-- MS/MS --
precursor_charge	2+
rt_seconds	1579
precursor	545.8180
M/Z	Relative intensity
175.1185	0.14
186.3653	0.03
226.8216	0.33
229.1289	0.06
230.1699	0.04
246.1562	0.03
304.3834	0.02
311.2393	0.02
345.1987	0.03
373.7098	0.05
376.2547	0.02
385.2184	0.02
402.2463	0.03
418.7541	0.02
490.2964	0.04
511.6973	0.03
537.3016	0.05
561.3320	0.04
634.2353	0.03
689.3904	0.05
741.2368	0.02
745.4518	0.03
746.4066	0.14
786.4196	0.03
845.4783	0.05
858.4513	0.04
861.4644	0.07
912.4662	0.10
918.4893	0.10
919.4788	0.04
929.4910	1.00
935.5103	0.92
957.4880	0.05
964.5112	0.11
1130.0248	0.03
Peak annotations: y1 +R 175.12; y2 +A 246.16; y4 +GV 402.25; b1 +[+304.2071]-A 376.25; b2 +N 490.30; b3 +A 561.33; b4 +Q 689.39; b5 +G 746.41; b6 +V 845.48; y2-NH3 229.13; y4-NH3 385.22; parent-NH3++ 537.30
First choice: [+304.2071]-ANAQGVAR [99%]
Formula: C39[13C]7H80N14[15N]2O14
Calculated monoisotopic mass: 1089.6215 Da
Explained intensity: 18%
Protein: Lipoprotein (Bd1171, Q6MNR7)
Position in protein: 164-171
Measured neutral mass: 1089.621 Da

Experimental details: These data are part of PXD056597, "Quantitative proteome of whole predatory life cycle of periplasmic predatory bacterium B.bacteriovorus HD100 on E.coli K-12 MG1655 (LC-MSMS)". Biological source: Bdellovibrio bacteriovorus HD100. Proteins were digested with trypsin. Instrument used: Orbitrap Fusion Lumos.